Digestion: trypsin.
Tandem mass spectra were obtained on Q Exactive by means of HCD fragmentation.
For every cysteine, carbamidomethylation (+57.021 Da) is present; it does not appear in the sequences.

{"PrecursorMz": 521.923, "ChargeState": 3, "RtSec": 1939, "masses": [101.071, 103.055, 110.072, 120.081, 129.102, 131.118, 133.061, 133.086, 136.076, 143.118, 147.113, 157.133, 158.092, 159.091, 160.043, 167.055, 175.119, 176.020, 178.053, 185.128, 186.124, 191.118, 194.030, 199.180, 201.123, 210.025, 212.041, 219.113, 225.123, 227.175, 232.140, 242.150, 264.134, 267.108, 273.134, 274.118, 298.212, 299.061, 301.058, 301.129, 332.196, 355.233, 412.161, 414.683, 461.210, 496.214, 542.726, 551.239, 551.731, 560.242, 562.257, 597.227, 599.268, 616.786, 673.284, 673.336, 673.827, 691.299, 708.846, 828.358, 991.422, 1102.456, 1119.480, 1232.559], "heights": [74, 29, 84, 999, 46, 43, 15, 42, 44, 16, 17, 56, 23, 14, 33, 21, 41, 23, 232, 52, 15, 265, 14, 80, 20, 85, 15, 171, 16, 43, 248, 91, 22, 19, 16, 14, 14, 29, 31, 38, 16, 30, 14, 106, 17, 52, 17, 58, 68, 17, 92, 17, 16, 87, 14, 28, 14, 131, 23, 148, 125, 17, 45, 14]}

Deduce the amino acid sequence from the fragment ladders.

A precursor at m/z 521.923 with charge 3+ means a neutral mass of 1562.747 Da.

y series from the C-terminal end, starting value H2O + H+ (19.018):
y1 175.119: +156.101 = R
y2 232.140: +57.021 = G
y4 461.210: +229.070 = a gap that could be D + N
y5 562.257: +101.047 = T
y6 691.299: +129.042 = E
y7 828.358: +137.059 = H
y8 991.422: +163.064 = Y
y9 1119.480: +128.058 = Q
y10 1232.559: +113.079 = L/I
MH+ minus the last y ion: 331.20 = an unassigned stretch

We read the b series from the N-terminus, starting from a proton (1.007):
b2 219.113: +218.106 = a gap that could be A + F
b3 332.196: +113.083 = L/I

Partial sequence: [218.106 Da]LLQYHET[229.070 Da]GR. Read L as L or I.

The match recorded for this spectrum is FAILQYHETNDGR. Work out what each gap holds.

The gap of 218.106 is FA, calculated 218.106.
The gap of 229.070 is ND, calculated 229.070.
Calculated mass 1562.748 Da; observed 1562.747 Da.

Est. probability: 99%
Fragment ions: 101.071 Imm-Q | 110.072 Imm-H | 120.081 Imm-F | 136.076 Imm-Y | 157.133 AI-CO internal | 158.092 y1-NH3 | 175.119 y1 | 185.128 AI internal | 191.118 a2 | 199.180 IL-CO internal | 219.113 b2 | 227.175 IL internal | 232.140 y2 | 242.150 LQ internal | 267.108 HE internal | 273.134 YH-CO internal | 298.212 AIL internal | 301.129 YH internal | 332.196 b3 | 355.233 ILQ internal | 414.683 y7 2+ | 461.210 y4 | 496.214 y8 2+ | 551.239 y9-H2O 2+ | 551.731 y9-NH3 2+ | 560.242 y9 2+ | 562.257 y5 | 616.786 y10 2+ | 673.284 y6-H2O | 691.299 y6 | 708.846 y12 2+ | 828.358 y7 | 991.422 y8 | 1102.456 y9-NH3 | 1119.480 y9 | 1232.559 y10